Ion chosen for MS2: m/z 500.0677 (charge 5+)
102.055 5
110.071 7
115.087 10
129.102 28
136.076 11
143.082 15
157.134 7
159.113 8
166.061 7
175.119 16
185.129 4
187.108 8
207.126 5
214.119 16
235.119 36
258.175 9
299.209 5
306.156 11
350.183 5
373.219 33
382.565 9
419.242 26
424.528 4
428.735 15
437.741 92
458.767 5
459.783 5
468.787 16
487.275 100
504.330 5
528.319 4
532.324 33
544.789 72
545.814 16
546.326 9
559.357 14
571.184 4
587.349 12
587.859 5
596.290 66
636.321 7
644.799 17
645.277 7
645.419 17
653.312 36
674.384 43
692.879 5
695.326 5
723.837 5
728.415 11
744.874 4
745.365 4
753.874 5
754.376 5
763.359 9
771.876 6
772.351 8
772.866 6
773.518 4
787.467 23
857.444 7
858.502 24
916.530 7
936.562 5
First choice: PHALLLKYPGTNCDVETERALR
Reliability: firm
PTMs: none
Formula: C109H178N32O33S
Monoisotopic mass: 2495.2955 Da
Error: +2.7 ppm
Share of listed intensity explained: 65%
Backbone bonds with an ion: 13 of 21
From protein: Phosphoribosylformylglycinamidine synthase (Amuc_0535, B2UP03)
Protein positions: 2-23
Order not shown by the fragments: P1-H2, L6-Y8, P9-T11, T17-E18, R19-L21
Annotated peaks: [(102.055, "E immonium"), (110.071, "H immonium"), (136.076, "Y immonium"), (157.134, "int(AL-CO)"), (175.119, "y(1)"), (185.129, "int(AL)"), (207.126, "a(2)"), (235.119, "b(2)"), (258.175, "y(4)++"), (306.156, "b(3)"), (373.219, "y(6)++"), (419.242, "b(4)"), (428.735, "y(7)-H2O++"), (437.741, "y(7)++"), (459.783, "b(8)-H2O++"), (468.787, "b(8)++"), (487.275, "y(8)++"), (504.330, "a(5)"), (532.324, "b(5)"), (544.789, "y(9)++"), (596.290, "y(10)++"), (644.799, "y(11)-NH3++"), (653.312, "y(11)++"), (695.326, "y(12)-NH3++"), (723.837, "y(13)-NH3++"), (753.874, "b(14)-NH3++"), (754.376, "b(14)-NH3++ isotope"), (771.876, "y(14)-H2O++"), (857.444, "y(7)-NH3"), (936.562, "b(8)")]
Looks chimeric with: AAALDSALIR/2 at m/z 500.79, with b(2) 143.082, b(3) 214.119, y(5) 559.357, y(6) 674.384, y(7) 787.467, y(8) 858.502

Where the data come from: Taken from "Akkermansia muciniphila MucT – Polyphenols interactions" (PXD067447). The sample originates from Akkermansia muciniphila ATCC BAA-835. The proteins were cleaved with trypsin. Spectra from Orbitrap Exploris 480, fragmentation method HCD.